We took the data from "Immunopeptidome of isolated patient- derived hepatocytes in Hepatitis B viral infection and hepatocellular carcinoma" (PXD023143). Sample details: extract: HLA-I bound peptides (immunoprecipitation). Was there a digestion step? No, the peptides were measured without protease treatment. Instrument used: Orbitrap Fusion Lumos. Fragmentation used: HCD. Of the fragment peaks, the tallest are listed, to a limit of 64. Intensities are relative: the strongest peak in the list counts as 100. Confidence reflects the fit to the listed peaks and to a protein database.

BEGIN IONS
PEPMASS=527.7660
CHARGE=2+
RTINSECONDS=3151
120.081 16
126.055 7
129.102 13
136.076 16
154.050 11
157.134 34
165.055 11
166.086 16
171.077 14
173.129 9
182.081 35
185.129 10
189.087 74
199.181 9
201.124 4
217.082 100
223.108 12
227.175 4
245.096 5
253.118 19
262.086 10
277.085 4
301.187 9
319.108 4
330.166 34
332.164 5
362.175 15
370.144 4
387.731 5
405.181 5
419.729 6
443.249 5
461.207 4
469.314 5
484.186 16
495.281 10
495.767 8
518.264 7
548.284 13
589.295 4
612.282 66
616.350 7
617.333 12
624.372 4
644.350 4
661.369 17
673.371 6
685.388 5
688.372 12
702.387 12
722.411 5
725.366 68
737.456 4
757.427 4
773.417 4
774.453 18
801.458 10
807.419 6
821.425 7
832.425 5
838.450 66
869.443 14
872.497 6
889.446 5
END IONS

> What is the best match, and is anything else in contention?
SELLKNM(+15.99)GF
ID confidence: 0.99

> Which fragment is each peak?
ion	m/z
F immonium	120.08
y1	166.09
a2	189.09
int LL-CO	199.18
b2	217.08
y2	223.11
int LL	227.18
int NM(+15.99)	262.09
int NM(+15.99)G	319.11
b3	330.17
y3	370.14
y7-CH4SO(2+)	387.73
y7(2+)	419.73
b4	443.25
int LLKN	469.31
y4	484.19
prec-CH4SO(2+)	495.77
y5-CH4SO	548.28
y5	612.28
y6-CH4SO	661.37
b6	685.39
y6	725.37
y7-CH4SO	774.45
y7-NH3	821.43
b7	832.43
y7	838.45
b8	889.45